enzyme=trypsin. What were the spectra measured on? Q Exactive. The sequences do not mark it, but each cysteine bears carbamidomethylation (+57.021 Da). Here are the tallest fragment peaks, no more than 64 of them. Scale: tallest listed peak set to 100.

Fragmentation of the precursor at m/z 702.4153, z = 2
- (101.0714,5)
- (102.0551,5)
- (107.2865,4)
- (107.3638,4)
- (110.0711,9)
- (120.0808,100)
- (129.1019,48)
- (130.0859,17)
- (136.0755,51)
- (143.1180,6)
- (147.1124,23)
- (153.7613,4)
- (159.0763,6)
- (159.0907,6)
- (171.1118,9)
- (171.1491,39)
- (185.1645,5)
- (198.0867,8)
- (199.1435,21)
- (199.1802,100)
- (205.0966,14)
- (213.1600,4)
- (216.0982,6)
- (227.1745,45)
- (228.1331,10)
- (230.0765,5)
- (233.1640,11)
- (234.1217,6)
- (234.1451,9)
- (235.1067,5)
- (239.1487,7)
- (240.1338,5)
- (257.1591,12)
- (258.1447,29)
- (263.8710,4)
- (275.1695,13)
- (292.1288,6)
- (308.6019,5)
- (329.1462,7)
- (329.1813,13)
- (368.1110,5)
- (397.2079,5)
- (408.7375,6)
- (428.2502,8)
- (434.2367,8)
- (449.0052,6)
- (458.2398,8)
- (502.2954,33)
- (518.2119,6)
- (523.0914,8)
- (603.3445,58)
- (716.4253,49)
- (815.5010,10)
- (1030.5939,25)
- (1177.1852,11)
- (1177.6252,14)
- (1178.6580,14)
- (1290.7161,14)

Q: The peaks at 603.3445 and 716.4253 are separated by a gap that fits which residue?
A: Observed 113.0808, residue mass 113.0841, matched to leucine or isoleucine (L/I).

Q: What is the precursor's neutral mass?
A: By the relation M = (m/z − 1.00728) × 2, M is 1402.816 Da.

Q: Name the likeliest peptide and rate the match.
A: ILFGSAVITGGIQK
Assignment confidence: almost certain

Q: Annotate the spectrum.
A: 101.07 is imm(Q), 120.08 is imm(F), 129.10 is y1-H2O, 130.09 is y1-NH3, 143.12 is int AV-CO, 147.11 is y1, 159.08 is int SA, 171.11 is int AV, 185.16 is int VI-CO, 198.09 is int GSA-H2O, 199.18 is a2, 205.10 is int FG, 213.16 is int VI, 216.10 is int GSA, 227.17 is b2, 228.13 is int GGI, 257.16 is y2-H2O, 258.14 is y2-NH3, 275.17 is y2, 292.13 is int FGS, 329.18 is int ITGG, 428.25 is y4-NH3, 502.30 is y5, 603.34 is y6, 716.43 is y7, 815.50 is y8, 1030.59 is y11, 1290.72 is y13

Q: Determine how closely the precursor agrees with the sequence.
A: Theoretical m/z = 702.4165, thus error = -1.7 ppm.

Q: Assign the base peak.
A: The peak at m/z 120.0808 is imm(F): the immonium ion of phenylalanine.

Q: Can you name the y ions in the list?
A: y1, y2, y5, y6, y7, y8, y11 and y13.